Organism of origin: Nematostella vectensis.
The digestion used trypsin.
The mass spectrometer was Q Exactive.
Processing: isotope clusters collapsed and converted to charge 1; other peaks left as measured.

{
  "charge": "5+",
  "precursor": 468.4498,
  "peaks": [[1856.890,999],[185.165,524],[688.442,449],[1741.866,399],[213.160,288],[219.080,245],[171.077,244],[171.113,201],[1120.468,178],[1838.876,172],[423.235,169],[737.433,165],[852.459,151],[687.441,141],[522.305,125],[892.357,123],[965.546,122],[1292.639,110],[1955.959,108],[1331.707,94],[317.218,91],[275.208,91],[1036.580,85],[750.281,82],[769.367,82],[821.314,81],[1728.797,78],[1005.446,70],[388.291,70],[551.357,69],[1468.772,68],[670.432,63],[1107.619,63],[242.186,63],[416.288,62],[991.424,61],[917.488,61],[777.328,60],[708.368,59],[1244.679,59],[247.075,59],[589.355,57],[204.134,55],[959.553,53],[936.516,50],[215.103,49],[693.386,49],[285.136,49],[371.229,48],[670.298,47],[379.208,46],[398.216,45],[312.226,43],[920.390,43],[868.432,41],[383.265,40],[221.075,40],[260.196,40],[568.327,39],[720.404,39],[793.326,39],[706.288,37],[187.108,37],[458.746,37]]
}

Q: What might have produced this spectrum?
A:
#1 VLVAVDGSEHSHAALDWYLKK: confident, 99%

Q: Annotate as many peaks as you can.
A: 275.208 [y2] | 388.291 [y3] | 551.357 [y4] | 737.433 [y5] | 852.459 [y6] | 965.546 [y7] | 1036.580 [y8] | 1107.619 [y9] | 1244.679 [y10] | 1331.707 [y11] | 1468.772 [y12] | 1741.866 [y15] | 1856.890 [y16] | 1955.959 [y17] | 213.160 [b2] | 312.226 [b3] | 383.265 [b4] | 720.404 [y5-NH3] | 1838.876 [y16-H2O] | 185.165 [a2] | 171.113 [VA internal] | 187.108 [VD-CO internal] | 215.103 [VD internal] | 242.186 [LK internal]

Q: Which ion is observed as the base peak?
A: Peak at m/z 1856.890, assigned y16: the last 16 residues (DGSEHSHAALDWYLKK), charge 1+.